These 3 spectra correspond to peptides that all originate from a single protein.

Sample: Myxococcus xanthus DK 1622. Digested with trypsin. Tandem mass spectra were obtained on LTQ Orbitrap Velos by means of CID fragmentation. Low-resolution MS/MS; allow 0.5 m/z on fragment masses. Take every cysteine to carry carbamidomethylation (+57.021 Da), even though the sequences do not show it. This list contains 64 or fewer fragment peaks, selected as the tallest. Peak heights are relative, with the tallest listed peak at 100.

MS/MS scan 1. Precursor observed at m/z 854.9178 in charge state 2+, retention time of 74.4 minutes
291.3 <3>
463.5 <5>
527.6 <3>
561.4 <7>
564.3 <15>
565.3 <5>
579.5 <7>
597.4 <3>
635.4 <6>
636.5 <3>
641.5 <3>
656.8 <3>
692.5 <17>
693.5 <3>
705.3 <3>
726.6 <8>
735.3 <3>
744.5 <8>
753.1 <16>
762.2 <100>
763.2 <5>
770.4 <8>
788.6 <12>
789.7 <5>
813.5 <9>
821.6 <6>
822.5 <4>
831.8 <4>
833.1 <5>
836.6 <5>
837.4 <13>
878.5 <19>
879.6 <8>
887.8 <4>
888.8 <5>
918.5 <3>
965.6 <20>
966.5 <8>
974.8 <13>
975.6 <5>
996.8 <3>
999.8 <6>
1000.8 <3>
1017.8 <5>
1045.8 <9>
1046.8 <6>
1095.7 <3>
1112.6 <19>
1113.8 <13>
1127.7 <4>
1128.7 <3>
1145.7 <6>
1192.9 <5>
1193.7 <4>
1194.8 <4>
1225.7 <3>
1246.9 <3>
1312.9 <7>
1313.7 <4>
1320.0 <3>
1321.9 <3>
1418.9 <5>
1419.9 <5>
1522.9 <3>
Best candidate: SVPISLFSGEGATCQR - 99%
Peak labels:
mz,ion
564.3,y4
565.3,y4 isotope
579.5,b6-H2O
597.4,b6
635.4,y5
636.5,y5 isotope
692.5,y6
693.5,y6 isotope
726.6,b7-H2O
744.5,b7
753.1,y14-H2O++
762.2,y14++
813.5,b8-H2O
821.6,y7
878.5,y8
879.6,y8 isotope
888.8,b9
965.6,y9
966.5,y9 isotope
999.8,b10-H2O
1000.8,b10-H2O isotope
1112.6,y10
1113.8,y10 isotope
1127.7,b12-H2O
1128.7,b12-H2O isotope
1145.7,b12
1225.7,y11
1522.9,y14

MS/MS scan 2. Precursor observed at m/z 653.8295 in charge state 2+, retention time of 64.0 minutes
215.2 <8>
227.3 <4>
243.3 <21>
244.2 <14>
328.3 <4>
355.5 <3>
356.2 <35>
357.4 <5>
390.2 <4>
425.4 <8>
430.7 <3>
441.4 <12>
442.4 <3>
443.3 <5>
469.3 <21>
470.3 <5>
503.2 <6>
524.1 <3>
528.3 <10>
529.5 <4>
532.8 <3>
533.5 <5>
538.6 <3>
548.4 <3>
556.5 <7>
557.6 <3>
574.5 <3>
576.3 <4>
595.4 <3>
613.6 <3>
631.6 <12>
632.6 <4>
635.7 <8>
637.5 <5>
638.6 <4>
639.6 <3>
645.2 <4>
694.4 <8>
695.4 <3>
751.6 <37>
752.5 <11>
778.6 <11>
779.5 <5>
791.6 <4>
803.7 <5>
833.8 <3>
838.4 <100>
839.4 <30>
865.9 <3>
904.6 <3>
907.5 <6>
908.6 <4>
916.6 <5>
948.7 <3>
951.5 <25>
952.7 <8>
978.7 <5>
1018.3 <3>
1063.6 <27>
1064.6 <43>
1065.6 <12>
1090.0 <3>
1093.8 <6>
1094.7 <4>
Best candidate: LELISGGYDDPK - 99%
Peak labels:
mz,ion
215.2,a2
227.3,y2-NH3
243.3,b2
328.3,a3
356.2,b3
357.4,b3 isotope
441.4,a4
469.3,b4
470.3,b4 isotope
528.3,a5
556.5,b5
557.6,b5 isotope
595.4,b6-H2O
694.4,y6
695.4,y6 isotope
751.6,y7
752.5,y7 isotope
838.4,y8
839.4,y8 isotope
951.5,y9
952.7,y9 isotope
1063.6,b10
1064.6,y10
1065.6,y10 isotope

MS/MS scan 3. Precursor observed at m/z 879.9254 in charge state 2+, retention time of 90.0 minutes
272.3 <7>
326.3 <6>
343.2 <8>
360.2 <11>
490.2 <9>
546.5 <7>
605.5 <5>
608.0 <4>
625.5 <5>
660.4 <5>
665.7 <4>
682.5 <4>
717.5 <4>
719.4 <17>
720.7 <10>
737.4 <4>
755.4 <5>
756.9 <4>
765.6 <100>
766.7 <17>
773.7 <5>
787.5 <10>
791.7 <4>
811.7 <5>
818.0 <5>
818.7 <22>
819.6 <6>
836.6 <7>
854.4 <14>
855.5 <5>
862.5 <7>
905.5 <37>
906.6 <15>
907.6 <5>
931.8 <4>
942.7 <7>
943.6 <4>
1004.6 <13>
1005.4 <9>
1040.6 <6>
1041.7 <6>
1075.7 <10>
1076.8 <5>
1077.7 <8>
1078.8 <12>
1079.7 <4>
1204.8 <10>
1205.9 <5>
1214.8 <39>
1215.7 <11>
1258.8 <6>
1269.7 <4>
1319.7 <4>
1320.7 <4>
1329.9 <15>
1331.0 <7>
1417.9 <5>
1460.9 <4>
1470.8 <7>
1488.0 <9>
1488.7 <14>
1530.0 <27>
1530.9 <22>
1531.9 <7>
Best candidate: TQPLDEAVWNDFAPR - 99%
Peak labels:
mz,ion
272.3,y2
326.3,y3-NH3
343.2,y3
490.2,y4
605.5,y5
660.4,y11++
719.4,y6
737.4,b7-H2O
755.4,b7
765.6,y13++
836.6,b8-H2O
854.4,b8
855.5,b8 isotope
905.5,y7
906.6,y7 isotope
1004.6,y8
1040.6,b9
1075.7,y9
1076.8,y9 isotope
1204.8,y10
1205.9,y10 isotope
1269.7,b11
1319.7,y11
1320.7,y11 isotope
1470.8,b13-NH3
1488.0,b13
1530.0,y13
1530.9,y13 isotope

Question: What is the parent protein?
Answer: Glucose-6-phosphate 1-dehydrogenase (zwf, Q1DDQ9).

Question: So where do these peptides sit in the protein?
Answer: TQPLDEAVWNDFAPR (90-104), LELISGGYDDPK (105-116), SVPISLFSGEGATCQR (377-392).

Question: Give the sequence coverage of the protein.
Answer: Coverage: 43 of 514 residues, 8%.